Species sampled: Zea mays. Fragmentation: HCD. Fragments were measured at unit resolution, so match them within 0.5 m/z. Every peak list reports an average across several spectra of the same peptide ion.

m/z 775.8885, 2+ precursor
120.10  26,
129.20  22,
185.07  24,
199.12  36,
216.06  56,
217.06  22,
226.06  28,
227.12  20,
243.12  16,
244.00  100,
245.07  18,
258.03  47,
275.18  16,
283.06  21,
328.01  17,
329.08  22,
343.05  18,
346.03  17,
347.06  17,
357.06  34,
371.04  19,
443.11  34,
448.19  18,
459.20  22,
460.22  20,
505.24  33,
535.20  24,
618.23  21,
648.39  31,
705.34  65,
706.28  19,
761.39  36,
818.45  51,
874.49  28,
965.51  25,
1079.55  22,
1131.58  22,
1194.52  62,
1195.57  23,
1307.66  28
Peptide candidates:
- NEIDNFISLTEQK (confidence 0.99)
Modifications: none | Intensity explained: 53% | Backbone bonds with an ion: 9 of 12
What each peak is: 244.00 b_2, 705.34 y_6, 1194.52 y_10, 216.06 a_2, 818.45 y_7, 357.06 b_3, 505.24 y_4, 1307.66 y_11, 226.06 b_2-H2O, 120.10 Imm-F, 965.51 y_8, 1195.57 y_10 M+1, 329.08 a_3, 1079.55 y_9, 618.23 y_5, 706.28 y_6 M+1, 275.18 y_2